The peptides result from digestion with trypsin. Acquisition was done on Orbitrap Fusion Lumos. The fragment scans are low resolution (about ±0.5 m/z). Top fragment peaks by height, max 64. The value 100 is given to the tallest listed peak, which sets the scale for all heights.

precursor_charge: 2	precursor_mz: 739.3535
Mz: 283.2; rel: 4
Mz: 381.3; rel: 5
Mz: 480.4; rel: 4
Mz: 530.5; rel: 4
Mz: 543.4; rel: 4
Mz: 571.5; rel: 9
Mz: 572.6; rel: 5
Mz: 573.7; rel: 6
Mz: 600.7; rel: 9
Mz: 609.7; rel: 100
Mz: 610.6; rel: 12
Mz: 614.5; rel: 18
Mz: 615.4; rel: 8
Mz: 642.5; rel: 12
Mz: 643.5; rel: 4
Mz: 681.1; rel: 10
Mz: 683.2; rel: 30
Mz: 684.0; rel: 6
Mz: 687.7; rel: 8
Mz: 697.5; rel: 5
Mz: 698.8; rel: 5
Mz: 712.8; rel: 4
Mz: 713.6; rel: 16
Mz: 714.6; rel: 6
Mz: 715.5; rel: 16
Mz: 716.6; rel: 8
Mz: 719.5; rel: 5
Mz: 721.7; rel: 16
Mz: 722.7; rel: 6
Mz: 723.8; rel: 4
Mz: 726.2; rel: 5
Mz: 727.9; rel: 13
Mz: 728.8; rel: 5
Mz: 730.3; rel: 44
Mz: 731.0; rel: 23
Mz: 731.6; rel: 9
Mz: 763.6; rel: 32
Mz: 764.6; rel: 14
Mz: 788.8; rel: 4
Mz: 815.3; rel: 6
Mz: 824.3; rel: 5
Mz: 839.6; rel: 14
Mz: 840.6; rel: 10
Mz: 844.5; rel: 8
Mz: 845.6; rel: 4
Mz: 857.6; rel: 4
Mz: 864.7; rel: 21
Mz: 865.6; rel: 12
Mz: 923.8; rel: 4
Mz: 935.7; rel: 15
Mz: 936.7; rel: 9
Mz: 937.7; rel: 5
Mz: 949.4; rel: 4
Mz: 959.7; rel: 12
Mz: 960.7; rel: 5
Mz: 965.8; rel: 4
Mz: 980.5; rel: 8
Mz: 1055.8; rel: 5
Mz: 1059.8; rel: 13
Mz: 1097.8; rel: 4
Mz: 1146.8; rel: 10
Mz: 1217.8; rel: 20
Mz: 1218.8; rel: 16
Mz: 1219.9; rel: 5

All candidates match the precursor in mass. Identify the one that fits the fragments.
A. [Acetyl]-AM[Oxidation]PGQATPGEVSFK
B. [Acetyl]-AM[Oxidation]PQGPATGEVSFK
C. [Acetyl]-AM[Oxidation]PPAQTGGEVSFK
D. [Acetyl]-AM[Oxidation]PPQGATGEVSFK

(A)

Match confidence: confident, 99%
Matched peaks:
381.3  y3
480.4  y4
763.6  y7
864.7  y8
935.7  y9
1217.8  y12
609.7  y12(2+)
683.2  y13(2+)
543.4  b5
614.5  b6
715.5  b7
1097.8  b11
600.7  y12-18(2+)
697.5  b7-18
730.3  precursor-18(2+)
615.4  b6 iso1
716.6  b7 iso1
764.6  y7 iso1
865.6  y8 iso1
936.7  y9 iso1
1218.8  y12 iso1